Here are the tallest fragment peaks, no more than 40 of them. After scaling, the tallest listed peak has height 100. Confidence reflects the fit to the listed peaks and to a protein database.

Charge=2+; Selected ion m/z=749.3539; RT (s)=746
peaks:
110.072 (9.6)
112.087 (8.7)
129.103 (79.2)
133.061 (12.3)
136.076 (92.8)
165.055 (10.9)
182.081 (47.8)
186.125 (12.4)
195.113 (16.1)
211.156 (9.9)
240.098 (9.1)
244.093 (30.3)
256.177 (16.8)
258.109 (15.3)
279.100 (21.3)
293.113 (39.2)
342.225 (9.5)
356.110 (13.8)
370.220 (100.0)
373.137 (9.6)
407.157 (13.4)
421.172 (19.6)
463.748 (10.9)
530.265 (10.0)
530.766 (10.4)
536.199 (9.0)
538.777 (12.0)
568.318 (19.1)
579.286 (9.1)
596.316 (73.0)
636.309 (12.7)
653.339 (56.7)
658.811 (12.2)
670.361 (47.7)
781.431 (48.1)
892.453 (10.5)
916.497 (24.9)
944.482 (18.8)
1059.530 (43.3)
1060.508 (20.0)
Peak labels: y1 +Y (182.081), b2 +RV (256.177), b3 +N (370.220), b5 +PE (596.316), b6 +G (653.339), b7 +K (781.431), b9 +YD (1059.530), b9++ (530.265), b11++ +QE (658.811), y2-H2O (293.113), y3-H2O (421.172), y4-H2O (536.199), b5-NH3 (579.286), b6-NH3 (636.309), b8-H2O++ (463.748), a3 (342.225), a5 (568.318), int GK (186.125), int QE-H2O (240.098), int DQ (244.093), int QE (258.109), int YD (279.100), int DQE (373.137), int YDQ (407.157), imm(R-NH3) (112.087), imm(Y) (136.076), b9++ isotope (530.766)
First choice: RVNPEGKYDQEY, near certain
Modified residues: none
Calculated mass: 1496.6896 Da
Backbone bonds with an ion: 7 of 11
Protein's organism: Nitrospira moscoviensis
Measured neutral mass: 1496.693 Da
Residues whose order the peaks leave open: R1-V2, P4-E5, Y8-D9, Q10-E11

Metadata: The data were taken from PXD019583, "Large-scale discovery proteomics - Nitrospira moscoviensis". This sample is of Nitrospira moscoviensis origin. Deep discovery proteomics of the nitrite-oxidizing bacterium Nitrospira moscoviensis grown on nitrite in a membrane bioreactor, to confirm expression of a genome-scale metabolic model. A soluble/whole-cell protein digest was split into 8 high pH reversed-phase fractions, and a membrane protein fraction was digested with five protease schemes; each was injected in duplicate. Experimental condition: strain: M-1; genome: NZ_CP011801.1; material: cells; medium: NOB mineral salts medium with nitrite; setting: membrane bioreactor, steady state; extract: membrane protein fraction (DDM solubilised). The protein sample was treated with chymotrypsin for digestion. Instrument | Q Exactive.